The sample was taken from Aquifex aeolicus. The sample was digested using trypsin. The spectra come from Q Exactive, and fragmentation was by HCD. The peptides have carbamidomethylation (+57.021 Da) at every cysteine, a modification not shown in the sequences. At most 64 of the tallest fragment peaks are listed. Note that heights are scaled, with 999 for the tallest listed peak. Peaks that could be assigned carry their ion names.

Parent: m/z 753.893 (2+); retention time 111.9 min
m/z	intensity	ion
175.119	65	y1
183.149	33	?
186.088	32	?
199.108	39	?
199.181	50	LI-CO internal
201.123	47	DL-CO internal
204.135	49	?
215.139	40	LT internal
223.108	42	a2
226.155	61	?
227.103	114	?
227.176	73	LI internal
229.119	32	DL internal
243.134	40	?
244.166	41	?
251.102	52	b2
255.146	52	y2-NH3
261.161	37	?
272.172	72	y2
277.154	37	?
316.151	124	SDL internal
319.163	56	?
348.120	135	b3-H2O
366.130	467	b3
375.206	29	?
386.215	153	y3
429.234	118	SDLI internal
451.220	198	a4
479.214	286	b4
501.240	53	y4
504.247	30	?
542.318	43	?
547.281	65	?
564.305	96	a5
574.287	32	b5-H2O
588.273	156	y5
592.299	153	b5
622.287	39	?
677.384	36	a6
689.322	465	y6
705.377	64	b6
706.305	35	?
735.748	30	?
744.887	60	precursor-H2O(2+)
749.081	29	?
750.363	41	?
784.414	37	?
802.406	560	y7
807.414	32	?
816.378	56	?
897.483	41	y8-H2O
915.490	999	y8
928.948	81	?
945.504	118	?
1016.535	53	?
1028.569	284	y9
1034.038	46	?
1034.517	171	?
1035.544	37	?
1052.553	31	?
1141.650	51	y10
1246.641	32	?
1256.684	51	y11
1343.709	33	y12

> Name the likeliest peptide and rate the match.
YSDLIILTSDNPR, probability 0.99